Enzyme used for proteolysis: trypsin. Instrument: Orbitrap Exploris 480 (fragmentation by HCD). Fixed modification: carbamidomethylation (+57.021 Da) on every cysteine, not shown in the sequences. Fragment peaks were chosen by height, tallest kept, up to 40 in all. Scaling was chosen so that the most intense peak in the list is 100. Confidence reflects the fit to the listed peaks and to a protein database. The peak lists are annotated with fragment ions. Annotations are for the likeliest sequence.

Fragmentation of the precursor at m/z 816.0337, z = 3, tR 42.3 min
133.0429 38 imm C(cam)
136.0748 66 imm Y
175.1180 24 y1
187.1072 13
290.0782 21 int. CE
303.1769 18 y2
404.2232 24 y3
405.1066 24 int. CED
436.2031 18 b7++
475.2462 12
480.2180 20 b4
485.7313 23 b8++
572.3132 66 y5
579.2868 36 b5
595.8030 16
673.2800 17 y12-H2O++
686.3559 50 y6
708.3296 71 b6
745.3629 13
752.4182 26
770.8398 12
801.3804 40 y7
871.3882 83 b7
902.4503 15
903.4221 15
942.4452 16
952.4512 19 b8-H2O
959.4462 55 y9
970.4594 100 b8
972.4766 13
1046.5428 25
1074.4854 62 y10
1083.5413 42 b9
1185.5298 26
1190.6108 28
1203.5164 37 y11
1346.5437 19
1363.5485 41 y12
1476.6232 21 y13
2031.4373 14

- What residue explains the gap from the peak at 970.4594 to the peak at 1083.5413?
  Difference 113.0819, in line with leucine or isoleucine (L/I) (residue mass 113.0841).

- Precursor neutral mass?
  Evaluating 3 × (m/z − 1.00728) gives 2445.079 Da.

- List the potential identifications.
  HNDIVEYVICEDGTDNPATQR
Estimated confidence: 99%
Lower-ranked matches: none

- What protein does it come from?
  DNA polymerase (pola-1, C7IVS4), residues 1136 to 1156.